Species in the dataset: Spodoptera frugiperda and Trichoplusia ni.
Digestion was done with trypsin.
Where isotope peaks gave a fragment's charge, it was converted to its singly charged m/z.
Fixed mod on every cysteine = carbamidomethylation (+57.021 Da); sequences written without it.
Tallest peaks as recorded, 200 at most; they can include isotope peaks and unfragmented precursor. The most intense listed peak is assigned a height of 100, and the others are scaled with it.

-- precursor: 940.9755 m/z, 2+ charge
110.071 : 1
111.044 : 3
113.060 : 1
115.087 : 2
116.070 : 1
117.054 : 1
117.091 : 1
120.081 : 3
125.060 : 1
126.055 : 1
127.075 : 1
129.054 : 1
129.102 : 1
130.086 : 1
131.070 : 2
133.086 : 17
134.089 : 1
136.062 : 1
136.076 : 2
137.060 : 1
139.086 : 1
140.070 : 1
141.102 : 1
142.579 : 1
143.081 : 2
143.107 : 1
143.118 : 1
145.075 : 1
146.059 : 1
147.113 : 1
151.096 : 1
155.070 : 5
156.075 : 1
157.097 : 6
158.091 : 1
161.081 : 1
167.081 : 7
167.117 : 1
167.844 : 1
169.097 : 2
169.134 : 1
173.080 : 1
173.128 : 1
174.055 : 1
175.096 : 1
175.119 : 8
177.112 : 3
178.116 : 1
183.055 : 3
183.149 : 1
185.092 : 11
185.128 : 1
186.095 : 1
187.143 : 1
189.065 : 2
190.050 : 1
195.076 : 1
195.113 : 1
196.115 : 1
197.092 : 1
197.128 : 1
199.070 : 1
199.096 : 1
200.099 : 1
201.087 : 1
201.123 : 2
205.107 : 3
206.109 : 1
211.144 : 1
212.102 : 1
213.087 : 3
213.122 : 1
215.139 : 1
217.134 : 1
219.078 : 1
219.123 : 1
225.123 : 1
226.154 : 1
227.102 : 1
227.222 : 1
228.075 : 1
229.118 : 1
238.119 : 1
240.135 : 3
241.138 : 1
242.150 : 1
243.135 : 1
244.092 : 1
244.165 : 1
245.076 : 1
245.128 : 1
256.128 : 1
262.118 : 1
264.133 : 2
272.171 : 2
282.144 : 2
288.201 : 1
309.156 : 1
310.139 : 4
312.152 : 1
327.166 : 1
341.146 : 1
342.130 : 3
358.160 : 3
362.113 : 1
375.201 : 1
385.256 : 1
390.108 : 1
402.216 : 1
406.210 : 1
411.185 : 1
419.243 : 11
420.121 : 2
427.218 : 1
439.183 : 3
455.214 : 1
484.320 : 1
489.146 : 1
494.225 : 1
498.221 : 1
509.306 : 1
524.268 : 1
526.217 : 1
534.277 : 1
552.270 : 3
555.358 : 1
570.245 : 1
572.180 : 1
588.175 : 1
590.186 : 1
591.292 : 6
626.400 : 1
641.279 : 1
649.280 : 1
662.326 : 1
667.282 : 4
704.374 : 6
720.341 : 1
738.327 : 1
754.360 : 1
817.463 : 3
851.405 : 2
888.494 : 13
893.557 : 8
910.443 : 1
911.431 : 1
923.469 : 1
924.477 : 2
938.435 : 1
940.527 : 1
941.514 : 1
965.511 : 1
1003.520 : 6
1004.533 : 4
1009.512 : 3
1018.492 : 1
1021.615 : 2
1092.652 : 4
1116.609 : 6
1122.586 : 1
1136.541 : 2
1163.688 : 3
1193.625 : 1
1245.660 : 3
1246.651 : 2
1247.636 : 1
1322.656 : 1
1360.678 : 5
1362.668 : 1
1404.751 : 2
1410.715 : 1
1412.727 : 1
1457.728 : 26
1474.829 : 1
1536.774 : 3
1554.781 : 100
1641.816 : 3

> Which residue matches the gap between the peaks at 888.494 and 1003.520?
The gap comes to 115.026. The residue that fits is aspartate (D), residue mass 115.027.

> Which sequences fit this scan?
AAPSPPDELDALLGDMLR
Confidence in the match: 99%

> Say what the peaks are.
* 115.087 = a2
* 141.102 = AP-CO internal
* 143.081 = b2
* 157.097 = PS-CO internal
* 158.091 = y1-NH3
* 167.081 = PS-H2O internal
* 167.117 = PP-CO internal
* 169.097 = AP internal
* 175.119 = y1
* 185.092 = PS internal
* 185.128 = AL internal
* 186.095 = PS internal isotope
* 195.113 = PP internal
* 201.123 = LD-CO internal
* 213.087 = PD internal
* 215.139 = EL-CO internal
* 225.123 = EL-H2O internal
* 229.118 = LD internal
* 238.119 = APS-H2O internal
* 240.135 = b3
* 241.138 = b3 isotope
* 243.135 = EL internal
* 245.076 = DE internal
* 256.128 = APS internal
* 264.133 = PSP-H2O internal
* 282.144 = PSP internal
* 288.201 = y2
* 309.156 = b4-H2O
* 310.139 = PPD internal
* 327.166 = b4
* 342.130 = PDE internal
* 358.160 = DEL internal
* 402.216 = y3-NH3
* 406.210 = b5-H2O
* 419.243 = y3
* 439.183 = PPDE internal
* 455.214 = PDEL internal
* 494.225 = PSPPD internal
* 552.270 = PPDEL internal
* 591.292 = y5
* 641.279 = PDELDA internal
* 704.374 = y6
* 817.463 = y7
* 888.494 = y8
* 1003.520 = y9
* 1116.609 = y10
* 1245.660 = y11
* 1360.678 = y12
* 1457.728 = y13
* 1536.774 = y14-H2O
* 1554.781 = y14
* 1641.816 = y15

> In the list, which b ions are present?
b2, b3 and b4.

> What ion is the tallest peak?
m/z 1554.781: y14, the last 14 residues (PPDELDALLGDMLR), charge 1+.